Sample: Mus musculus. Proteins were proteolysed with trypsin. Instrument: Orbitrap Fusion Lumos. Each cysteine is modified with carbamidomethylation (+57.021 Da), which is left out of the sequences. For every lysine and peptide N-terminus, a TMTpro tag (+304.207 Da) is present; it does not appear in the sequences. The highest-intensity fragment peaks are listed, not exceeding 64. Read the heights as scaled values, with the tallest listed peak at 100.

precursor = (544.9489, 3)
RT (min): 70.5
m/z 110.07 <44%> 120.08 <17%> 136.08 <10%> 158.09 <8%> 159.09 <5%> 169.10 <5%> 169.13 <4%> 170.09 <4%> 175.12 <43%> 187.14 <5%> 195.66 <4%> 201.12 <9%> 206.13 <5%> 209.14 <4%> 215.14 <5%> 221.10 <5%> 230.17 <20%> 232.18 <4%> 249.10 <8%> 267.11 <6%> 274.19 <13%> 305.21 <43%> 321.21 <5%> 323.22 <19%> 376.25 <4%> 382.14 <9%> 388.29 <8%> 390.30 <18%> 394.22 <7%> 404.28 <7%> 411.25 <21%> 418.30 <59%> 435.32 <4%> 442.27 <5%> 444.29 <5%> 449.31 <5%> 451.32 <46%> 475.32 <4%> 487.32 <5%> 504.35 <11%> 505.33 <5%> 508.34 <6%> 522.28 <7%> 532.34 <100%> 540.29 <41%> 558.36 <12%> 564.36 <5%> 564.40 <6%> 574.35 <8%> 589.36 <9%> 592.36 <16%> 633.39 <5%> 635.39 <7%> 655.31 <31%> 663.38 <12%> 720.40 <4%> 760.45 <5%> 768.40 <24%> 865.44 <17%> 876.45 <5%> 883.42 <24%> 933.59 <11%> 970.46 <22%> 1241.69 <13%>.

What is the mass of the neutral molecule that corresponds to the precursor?
By the relation M = (m/z − 1.00728) × 3, M is 1631.825 Da.

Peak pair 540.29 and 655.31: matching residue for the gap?
Difference 115.02, in line with aspartate (D) (residue mass 115.03).

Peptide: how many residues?
Residue count: 11.

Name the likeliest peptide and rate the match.
LNMSDLDEHVR (99%)

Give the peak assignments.
532.34: b2
418.30: b1
110.07: H immonium
175.12: y1
305.21: intact tag
540.29: y4
655.31: y5
768.40: y6
883.42: y7
970.46: y8
411.25: y3
390.30: a1
865.44: b5
274.19: y2
663.38: b3
504.35: a2
382.14: int. DEH
249.10: int. EH-18
158.09: y1-17
522.28: y4-18
394.22: y3-17
635.39: a3
267.11: int. EH
206.13: y3^2

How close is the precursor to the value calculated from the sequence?
Theoretical m/z 544.9493; mass error -0.8 ppm.